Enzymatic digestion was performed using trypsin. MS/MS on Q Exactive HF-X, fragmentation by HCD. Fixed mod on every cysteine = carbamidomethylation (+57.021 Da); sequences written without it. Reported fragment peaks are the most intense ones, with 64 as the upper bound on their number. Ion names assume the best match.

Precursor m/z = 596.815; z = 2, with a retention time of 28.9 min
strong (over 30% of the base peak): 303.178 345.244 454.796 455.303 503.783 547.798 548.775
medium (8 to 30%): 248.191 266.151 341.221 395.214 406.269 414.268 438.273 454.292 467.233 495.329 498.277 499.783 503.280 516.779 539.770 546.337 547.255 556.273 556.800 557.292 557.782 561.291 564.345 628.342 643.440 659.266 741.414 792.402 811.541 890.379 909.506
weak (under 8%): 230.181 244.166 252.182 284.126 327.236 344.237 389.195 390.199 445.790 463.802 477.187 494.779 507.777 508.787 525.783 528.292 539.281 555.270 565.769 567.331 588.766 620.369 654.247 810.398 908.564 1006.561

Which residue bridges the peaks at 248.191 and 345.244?
gap=97.053; residue=proline (P); residue mass=97.053

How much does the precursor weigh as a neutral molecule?
In daltons, 1191.615, from (m/z − 1.00728) × 2.

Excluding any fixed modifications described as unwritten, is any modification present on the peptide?
Yes, the peptide carries a SILAC label on K7, phosphorylation on S8 and a SILAC label on K11.

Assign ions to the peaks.
230.181: y2-H2O+, 248.191: y2+, 266.151: internal PPA, 284.126: b3+, 327.236: y3-H2O+, 345.244: y3+, 406.269: y8-H3PO4++, 414.268: y4-H3PO4+, 454.796: y9-H3PO4++, 494.779: y9-H2O++, 503.783: y9++, 643.440: y6-H3PO4+, 741.414: y6+, 909.506: y8+, 1006.561: y9+

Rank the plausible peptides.
GEPPAPK(+4.03)S(+79.97)PPK(+4.03) (secure)

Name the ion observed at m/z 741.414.
m/z 741.414: y6+, the last 6 residues (PKSPPK), charge 1+.

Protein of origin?
Formin-like protein 1 (FMNL1, O95466), residues 1024 to 1034.

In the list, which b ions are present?
b3.